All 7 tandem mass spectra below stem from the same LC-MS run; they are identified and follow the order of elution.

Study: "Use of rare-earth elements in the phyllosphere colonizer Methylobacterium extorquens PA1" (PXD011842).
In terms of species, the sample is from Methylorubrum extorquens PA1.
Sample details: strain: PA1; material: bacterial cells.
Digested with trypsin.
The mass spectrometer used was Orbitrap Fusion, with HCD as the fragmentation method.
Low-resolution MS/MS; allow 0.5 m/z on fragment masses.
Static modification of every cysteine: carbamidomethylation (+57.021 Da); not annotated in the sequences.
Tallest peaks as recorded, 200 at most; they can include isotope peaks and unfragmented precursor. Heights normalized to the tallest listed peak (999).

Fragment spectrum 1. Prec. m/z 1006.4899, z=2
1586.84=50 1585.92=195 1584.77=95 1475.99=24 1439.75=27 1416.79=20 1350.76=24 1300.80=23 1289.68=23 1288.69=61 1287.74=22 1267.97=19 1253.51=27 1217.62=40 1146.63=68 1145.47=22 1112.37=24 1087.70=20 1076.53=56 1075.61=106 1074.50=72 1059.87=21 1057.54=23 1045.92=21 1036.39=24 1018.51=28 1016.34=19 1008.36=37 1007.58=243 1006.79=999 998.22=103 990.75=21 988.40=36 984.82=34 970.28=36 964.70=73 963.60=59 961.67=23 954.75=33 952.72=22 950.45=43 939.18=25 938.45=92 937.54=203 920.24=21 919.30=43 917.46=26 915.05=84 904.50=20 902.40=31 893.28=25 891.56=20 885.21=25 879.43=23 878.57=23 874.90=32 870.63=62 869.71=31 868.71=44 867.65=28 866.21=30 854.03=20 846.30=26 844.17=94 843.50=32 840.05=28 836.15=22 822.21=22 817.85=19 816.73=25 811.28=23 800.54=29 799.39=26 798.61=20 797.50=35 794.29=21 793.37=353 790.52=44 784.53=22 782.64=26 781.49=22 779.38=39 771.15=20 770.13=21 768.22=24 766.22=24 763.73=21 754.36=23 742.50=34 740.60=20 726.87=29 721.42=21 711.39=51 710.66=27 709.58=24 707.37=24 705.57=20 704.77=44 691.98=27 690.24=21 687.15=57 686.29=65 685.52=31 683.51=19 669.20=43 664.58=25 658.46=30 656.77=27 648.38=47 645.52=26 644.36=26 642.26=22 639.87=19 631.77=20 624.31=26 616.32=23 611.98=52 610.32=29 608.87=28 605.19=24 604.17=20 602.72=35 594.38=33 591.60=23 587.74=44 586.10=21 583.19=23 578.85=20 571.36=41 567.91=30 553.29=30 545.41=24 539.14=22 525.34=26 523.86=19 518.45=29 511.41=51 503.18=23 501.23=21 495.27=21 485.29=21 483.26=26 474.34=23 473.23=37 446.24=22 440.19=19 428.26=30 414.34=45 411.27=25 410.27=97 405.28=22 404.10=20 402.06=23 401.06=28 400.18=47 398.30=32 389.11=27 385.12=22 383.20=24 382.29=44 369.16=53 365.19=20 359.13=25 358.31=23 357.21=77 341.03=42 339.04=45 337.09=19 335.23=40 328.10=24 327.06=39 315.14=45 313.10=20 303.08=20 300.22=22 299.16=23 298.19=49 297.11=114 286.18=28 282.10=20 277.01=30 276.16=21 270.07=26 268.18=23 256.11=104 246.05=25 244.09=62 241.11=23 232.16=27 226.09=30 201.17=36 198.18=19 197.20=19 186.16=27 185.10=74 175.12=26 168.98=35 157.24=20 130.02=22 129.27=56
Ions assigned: y3 (335.23); y5 (553.29); y8 (937.54); y9 (1074.50); y10 (1145.47); y15 (1584.77); y15^2 (793.37); y16^2 (843.50); b2 (185.10); b3 (256.11); b5 (428.26); b6 (525.34); b12 (1075.61); b5-H2O (410.27); b8-H2O (707.37); a2 (157.24); a5 (400.18); b5-H2O+i (411.27); b12+i (1076.53)
Top hit: IAAATPAEAAAHPTWSMGMK (99%)
Molecular formula: C88H138N24O26S2
Cleavages seen: 10 of 19

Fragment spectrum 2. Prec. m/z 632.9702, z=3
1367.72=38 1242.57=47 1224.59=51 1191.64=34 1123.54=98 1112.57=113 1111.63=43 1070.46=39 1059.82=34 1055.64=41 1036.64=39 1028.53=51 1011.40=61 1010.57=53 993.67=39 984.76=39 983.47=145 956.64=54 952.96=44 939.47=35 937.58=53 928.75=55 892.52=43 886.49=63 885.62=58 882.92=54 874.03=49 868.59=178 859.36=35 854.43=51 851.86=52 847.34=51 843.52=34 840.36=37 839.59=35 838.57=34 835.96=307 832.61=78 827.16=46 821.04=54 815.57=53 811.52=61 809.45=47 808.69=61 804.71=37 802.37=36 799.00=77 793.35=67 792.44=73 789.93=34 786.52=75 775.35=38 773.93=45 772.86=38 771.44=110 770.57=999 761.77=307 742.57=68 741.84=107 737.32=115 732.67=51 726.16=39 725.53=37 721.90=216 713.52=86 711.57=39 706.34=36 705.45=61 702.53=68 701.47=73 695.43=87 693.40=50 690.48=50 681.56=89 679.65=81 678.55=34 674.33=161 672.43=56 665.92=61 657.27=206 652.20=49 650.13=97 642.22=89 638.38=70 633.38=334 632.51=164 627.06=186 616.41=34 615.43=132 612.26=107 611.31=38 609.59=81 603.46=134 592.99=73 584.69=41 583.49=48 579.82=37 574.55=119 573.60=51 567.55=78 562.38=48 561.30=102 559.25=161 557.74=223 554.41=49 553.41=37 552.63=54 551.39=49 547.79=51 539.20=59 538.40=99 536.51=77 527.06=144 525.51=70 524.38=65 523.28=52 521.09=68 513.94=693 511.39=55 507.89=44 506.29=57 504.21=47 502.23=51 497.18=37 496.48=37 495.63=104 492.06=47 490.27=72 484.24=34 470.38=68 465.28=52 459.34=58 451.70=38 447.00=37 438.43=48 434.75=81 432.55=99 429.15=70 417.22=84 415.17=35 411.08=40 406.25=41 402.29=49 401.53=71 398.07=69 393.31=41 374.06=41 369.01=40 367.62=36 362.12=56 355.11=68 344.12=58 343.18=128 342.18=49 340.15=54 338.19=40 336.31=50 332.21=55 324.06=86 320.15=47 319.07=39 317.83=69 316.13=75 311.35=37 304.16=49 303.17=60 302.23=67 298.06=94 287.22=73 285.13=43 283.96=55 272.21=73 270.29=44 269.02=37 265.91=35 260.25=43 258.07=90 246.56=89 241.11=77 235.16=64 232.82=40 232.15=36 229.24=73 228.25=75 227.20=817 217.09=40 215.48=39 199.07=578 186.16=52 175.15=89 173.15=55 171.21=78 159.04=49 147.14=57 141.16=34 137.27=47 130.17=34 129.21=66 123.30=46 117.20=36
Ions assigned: y1 (175.15); y3 (417.22); y6 (674.33); y7 (811.52); y8 (868.59); y8^2 (434.75); y9 (983.47); y10 (1111.63); y11 (1242.57); y13^2 (721.90); y14^2 (770.57); y14^3 (513.94); y15^2 (835.96); y15^3 (557.74); b2 (227.20); b11^2 (612.26); a2 (199.07); y5 or b11-H2O^2 (603.46); y12^2 or y6-NH3 (657.27); parent-H2O^3 (627.06)
Top hit: ILMPEAMQDGHAADLER (99%)
Molecular formula: C79H129N23O27S2
Cleavages seen: 11 of 16

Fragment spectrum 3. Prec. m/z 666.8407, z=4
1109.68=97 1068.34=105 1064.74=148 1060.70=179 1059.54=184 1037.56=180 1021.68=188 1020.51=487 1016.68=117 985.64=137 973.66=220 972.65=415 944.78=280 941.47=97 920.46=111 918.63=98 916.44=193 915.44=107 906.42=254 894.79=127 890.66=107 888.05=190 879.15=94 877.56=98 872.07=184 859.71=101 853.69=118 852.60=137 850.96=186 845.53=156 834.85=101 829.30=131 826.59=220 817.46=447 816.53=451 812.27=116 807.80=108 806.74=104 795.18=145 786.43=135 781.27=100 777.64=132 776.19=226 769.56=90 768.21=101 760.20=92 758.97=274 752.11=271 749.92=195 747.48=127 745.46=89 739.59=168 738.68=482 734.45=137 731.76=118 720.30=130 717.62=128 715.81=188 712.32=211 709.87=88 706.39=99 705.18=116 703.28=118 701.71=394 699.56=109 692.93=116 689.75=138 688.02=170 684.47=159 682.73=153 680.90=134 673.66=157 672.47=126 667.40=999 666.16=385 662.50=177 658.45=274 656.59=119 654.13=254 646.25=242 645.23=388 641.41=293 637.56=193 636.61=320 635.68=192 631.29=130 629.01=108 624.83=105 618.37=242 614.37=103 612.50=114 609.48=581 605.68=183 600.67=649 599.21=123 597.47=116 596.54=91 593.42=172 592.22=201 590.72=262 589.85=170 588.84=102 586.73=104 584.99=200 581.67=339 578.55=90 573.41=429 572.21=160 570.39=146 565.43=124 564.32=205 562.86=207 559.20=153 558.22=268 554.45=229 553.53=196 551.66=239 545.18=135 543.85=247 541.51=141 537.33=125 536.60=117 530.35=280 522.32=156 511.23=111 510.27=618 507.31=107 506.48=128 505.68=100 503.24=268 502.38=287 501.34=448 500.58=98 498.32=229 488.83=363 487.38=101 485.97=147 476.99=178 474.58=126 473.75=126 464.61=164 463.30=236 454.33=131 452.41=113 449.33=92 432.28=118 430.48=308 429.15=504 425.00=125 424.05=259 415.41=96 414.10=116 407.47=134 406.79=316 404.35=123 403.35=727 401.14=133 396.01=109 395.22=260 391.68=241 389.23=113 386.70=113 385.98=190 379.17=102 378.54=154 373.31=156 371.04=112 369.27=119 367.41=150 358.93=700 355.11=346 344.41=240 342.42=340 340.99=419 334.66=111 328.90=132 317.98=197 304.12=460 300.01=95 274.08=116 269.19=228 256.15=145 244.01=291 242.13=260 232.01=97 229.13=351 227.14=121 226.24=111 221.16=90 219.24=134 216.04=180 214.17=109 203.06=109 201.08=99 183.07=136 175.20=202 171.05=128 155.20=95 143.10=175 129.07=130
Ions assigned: y1 (175.20); y2 (304.12); y3 (403.35); y4 (502.38); y5 (573.41); y7 (816.53); y9 (972.65); b6^2 (340.99); b12^2 (618.37); b13^2 (654.13); b15^2 (768.21); y3+i (404.35); y9+i (973.66)
Top hit: QIAMHVAATNPTALDASGVDQAVVER (99%)
Molecular formula: C112H186N34O39S
Cleavages seen: 11 of 25

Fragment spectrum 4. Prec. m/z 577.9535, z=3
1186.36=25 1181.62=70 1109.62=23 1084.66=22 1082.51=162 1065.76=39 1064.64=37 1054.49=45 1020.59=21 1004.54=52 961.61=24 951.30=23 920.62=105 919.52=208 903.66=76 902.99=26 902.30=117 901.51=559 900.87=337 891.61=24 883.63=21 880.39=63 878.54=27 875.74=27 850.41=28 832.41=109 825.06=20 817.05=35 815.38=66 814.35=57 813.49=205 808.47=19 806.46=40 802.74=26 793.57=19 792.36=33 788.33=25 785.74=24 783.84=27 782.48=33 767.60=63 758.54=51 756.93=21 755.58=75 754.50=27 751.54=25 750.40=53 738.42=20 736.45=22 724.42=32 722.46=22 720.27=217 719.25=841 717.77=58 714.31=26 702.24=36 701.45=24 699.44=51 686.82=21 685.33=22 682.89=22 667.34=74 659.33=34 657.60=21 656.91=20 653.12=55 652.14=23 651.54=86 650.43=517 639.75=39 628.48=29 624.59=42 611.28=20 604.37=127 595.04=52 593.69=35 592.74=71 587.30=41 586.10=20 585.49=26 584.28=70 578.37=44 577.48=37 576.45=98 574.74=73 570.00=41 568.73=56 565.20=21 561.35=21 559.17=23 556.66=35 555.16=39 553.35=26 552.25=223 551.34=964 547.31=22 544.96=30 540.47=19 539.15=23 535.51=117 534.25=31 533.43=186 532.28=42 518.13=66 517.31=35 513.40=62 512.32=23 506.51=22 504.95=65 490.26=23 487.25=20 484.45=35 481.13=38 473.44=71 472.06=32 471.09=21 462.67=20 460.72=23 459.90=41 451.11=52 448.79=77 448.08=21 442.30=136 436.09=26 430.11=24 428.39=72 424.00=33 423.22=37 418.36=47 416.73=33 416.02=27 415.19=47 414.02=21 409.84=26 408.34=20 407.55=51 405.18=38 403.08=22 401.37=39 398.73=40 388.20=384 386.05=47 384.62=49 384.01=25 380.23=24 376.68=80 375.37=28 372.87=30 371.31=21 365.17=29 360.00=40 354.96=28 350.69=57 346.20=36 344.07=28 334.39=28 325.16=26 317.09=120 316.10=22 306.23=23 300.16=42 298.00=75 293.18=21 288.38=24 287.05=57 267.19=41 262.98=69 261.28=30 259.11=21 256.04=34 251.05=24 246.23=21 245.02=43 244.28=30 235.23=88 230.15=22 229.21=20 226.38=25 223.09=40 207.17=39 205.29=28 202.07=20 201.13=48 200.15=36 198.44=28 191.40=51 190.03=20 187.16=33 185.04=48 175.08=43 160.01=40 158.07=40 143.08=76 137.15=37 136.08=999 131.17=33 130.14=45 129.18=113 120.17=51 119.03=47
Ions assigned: y4 (388.20); y5 (551.34); y6 (650.43); y7 (813.49); b6 (604.37); b7 (719.25); b8 (832.41); b9 (919.52); b10 (1082.51); b9-H2O (901.51); a1 (129.18); imm. F (120.17); imm. Y (136.08); y5+i (552.25); y6+i (651.54); b7+i (720.27); y7+i (814.35); b9+i (920.62)
Top hit: RGDGFADLSYVYAAAR (99%)
Molecular formula: C77H114N22O24
Cleavages seen: 7 of 15

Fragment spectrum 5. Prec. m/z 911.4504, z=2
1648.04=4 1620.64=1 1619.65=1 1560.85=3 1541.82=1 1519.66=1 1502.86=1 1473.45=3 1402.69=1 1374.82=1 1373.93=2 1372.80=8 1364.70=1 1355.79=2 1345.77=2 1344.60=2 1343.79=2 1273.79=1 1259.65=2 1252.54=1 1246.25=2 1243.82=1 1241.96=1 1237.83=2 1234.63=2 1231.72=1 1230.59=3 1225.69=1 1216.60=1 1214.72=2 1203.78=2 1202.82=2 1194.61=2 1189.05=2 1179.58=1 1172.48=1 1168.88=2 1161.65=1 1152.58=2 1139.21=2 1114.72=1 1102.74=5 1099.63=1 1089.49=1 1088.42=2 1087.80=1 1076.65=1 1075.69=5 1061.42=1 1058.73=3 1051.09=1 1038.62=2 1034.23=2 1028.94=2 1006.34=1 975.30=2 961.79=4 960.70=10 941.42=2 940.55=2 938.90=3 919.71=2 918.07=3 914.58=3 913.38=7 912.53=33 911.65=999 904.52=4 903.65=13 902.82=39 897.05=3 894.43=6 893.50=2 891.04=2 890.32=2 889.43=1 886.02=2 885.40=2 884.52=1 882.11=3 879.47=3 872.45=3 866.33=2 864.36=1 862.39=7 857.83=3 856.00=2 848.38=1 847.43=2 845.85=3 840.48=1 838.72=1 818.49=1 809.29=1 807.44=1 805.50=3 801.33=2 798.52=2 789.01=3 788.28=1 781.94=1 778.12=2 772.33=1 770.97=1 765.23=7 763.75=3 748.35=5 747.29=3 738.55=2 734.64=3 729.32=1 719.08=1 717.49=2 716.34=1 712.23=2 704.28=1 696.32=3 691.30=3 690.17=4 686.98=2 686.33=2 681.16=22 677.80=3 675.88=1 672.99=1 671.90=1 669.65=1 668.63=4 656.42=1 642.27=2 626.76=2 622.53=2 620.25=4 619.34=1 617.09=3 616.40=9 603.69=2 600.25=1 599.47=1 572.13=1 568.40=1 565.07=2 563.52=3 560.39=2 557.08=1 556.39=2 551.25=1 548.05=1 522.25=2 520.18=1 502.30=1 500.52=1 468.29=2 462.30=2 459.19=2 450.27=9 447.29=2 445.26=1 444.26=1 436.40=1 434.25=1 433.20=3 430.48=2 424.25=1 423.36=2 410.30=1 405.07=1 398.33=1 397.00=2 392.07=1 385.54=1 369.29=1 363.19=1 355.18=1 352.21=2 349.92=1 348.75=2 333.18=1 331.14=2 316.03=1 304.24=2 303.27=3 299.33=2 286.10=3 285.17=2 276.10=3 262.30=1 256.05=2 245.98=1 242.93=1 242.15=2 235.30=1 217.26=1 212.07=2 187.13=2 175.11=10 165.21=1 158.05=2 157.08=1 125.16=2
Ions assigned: y1 (175.11); y2 (303.27); y3 (450.27); y4 (563.52); y5 (620.25); y8 (960.70); y9 (1075.69); y10^2 (616.40); y11^2 (681.16); b3 (333.18); b4 (462.30); b6 (747.29); b7 (862.39); b11 (1259.65); b12 (1372.80); b14 (1648.04); y2-NH3 (286.10); y3-NH3 (433.20); b4-H2O (444.26); b4-NH3 (445.26); b6-H2O (729.32); parent-H2O^2 (902.82); y8+i (961.79); y9+i (1076.65); b12+i (1373.93)
Top hit: MNSEERDIINGIFQR (99%)
Molecular formula: C76H124N24O26S
Cleavages seen: 10 of 14

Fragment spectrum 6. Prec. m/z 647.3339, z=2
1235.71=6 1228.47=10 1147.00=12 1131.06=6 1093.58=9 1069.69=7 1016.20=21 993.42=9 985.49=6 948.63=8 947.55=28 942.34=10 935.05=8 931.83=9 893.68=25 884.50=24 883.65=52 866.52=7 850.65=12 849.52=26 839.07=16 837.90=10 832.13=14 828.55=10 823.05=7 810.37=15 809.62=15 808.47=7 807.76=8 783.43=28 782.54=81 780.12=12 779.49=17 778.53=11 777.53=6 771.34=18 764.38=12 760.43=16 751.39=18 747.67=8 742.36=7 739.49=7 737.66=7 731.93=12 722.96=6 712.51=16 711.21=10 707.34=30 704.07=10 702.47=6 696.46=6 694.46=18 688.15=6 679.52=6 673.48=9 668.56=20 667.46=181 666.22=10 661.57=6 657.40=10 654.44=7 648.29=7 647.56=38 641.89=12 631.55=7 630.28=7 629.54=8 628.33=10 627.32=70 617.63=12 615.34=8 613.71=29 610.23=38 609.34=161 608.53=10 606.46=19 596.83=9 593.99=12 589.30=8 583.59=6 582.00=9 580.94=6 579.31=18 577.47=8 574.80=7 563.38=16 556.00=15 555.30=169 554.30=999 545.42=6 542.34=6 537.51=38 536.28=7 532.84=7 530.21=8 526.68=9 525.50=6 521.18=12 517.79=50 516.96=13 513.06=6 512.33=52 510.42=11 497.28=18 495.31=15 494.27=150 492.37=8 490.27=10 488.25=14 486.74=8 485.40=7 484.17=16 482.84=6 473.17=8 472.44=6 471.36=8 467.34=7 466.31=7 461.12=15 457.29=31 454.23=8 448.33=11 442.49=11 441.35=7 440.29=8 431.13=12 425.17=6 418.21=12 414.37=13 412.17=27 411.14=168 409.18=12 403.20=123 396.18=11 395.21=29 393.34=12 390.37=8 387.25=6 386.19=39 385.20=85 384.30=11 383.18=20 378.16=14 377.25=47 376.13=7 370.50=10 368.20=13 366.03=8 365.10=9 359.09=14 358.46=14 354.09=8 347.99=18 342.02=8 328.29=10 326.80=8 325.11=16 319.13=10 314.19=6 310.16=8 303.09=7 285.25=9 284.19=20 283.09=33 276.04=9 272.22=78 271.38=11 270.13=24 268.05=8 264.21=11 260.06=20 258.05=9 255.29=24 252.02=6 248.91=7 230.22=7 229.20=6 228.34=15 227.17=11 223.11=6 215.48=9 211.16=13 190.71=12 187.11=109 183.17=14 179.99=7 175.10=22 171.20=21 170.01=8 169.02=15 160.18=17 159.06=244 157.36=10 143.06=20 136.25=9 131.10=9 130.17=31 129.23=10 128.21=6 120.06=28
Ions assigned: y1 (175.10); y2 (272.22); y4 (457.29); y5 (554.30); y6 (667.46); y7 (782.54); y8 (883.65); b3 (411.14); b4 (512.33); b5 (627.32); y2-NH3 (255.29); b4-H2O (494.27); b5-H2O (609.34); imm. W (159.06); b3+i (412.17); b4-H2O+i (495.31); y5+i (555.30); b5+i (628.33); y6+i (668.56); y7+i (783.43); y8+i (884.50)
Top hit: [-17.0265]-QIWTDIPGQPR (99%)
Molecular formula: C59H88N16O17
Cleavages seen: 7 of 10

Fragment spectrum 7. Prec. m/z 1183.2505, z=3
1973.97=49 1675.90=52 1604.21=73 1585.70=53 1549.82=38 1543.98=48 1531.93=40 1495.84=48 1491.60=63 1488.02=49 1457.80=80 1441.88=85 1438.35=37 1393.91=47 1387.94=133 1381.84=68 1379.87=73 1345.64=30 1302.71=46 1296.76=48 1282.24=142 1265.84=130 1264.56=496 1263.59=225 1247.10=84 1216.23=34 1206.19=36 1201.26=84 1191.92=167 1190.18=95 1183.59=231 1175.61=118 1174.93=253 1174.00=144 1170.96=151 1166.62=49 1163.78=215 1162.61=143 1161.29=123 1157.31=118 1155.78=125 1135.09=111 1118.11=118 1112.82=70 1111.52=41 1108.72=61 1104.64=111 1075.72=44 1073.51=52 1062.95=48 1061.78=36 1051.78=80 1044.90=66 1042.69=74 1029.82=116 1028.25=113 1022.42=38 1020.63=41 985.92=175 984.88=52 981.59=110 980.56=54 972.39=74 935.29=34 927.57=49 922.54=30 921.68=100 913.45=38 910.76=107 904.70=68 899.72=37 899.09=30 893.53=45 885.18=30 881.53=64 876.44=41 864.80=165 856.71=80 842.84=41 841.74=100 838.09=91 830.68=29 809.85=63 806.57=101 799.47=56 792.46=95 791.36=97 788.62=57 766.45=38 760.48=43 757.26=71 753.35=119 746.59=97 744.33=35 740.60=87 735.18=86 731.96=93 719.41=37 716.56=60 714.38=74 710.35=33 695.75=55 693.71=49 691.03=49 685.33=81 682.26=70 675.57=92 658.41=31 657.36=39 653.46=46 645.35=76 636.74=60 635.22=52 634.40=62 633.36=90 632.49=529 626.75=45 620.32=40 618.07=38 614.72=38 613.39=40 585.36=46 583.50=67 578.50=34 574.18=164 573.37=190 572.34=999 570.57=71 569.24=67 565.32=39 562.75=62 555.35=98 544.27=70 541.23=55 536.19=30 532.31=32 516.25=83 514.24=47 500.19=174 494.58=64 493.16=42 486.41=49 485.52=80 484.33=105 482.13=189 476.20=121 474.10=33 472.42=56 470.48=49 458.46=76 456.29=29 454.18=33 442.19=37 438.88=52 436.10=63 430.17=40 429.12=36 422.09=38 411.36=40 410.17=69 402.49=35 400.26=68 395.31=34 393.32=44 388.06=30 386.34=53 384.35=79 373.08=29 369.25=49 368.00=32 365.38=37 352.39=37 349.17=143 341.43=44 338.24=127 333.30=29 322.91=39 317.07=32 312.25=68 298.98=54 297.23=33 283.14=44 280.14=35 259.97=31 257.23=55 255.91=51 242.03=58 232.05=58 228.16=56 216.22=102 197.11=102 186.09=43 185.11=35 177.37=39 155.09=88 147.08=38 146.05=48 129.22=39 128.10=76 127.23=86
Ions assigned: y4 (572.34); y7 (921.68); y8 (1022.42); y10 (1166.62); y11 (1263.59); y11^2 (632.49); y15 (1675.90); b4 (369.25); b6 (583.50); b8 (753.35); b9 (881.53); b13 (1387.94); b15 (1543.98); b23^2 (1191.92); b11-H2O (1155.78); a3 (228.16); y4+i (573.37); y7+i (922.54)
Top hit: APSILTAVQYEDVVGELSQANVPGSTEGYPNWR (90%)
Molecular formula: C157H239N41O53
Cleavages seen: 12 of 32